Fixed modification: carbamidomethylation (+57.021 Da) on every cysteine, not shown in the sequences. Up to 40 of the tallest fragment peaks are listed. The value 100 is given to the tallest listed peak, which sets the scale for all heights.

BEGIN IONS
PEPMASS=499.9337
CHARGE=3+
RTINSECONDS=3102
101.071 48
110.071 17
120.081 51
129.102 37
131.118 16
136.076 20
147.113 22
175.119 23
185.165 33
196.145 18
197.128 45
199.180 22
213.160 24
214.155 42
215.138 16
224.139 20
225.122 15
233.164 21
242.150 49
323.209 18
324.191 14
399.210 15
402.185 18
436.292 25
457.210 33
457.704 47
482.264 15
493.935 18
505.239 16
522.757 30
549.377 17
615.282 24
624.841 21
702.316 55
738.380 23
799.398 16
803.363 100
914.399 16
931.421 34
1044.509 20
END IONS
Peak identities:
m/z 101.071: a1
m/z 110.071: immonium H
m/z 175.119: y1
m/z 185.165: internal LV-CO
m/z 213.160: internal LV
m/z 214.155: a2
m/z 224.139: b2-H2O
m/z 225.122: b2-NH3
m/z 242.150: b2
m/z 323.209: b3-H2O
m/z 324.191: b3-NH3
m/z 399.210: y3
m/z 402.185: y7^2
m/z 436.292: b4-H2O
m/z 457.210: y8-H2O^2
m/z 457.704: y8-NH3^2
m/z 493.935: prec-H2O^3
m/z 522.757: y9^2
m/z 549.377: b5-H2O
m/z 615.282: y5
m/z 702.316: y6
m/z 803.363: y7
m/z 914.399: y8-NH3
m/z 931.421: y8
m/z 1044.509: y9
Proposed sequence: QLVILQTSDTHSR - 0.90
PTMs: none; Chemical formula: C63H108N20O22; Monoisotopic mass: 1496.7947 Da; Precursor mass error: -10.3 ppm; Cleavages seen: 8 of 12; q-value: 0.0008; Order not fixed by the main ion series: Q1-L2, V3-I4, D9-T10, H11-S12

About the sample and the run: The proteins underwent trypsin digestion. Acquisition: HCD on Orbitrap Exploris 480.